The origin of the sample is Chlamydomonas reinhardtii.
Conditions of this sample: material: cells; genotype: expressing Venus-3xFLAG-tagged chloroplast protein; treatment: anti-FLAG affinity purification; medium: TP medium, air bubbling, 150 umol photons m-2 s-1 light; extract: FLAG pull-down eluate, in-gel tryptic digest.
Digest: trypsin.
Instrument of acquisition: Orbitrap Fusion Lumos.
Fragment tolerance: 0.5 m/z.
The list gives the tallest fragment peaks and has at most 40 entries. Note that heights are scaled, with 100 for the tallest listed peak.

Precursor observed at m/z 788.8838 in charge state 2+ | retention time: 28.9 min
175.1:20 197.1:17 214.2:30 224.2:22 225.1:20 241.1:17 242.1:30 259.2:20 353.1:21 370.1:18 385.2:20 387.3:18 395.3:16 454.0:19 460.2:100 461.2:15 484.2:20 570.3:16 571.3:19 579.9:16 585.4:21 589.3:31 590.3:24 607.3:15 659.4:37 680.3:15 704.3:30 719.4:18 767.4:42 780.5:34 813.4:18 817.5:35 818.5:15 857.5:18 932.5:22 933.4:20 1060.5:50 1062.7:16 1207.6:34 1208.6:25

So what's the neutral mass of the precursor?
Subtract 1.00728 from the m/z and multiply the result by 2: 1575.753 Da.

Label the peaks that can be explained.
ion	m/z
y4	460.2
y9	1060.5
y11-H2O^2	659.4
y7	817.5
y10	1207.6
y5	589.3
a2	214.2
b2	242.1
y6	704.3
y10 M+1	1208.6
y8	932.5
b2-H2O	224.2
b3-NH3	353.1
y1	175.1
y2-NH3	259.2
y5-H2O	571.3
b3	370.1
y7 M+1	818.5
y4 M+1	461.2

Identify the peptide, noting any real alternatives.
QLQFQDLDEPSTR (99%)

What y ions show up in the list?
y1, y4, y5, y6, y7, y8, y9 and y10.

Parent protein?
PHD-type domain-containing protein (CHLRE_01g018200v5, A0A2K3E5Y3), residues 2107 to 2119.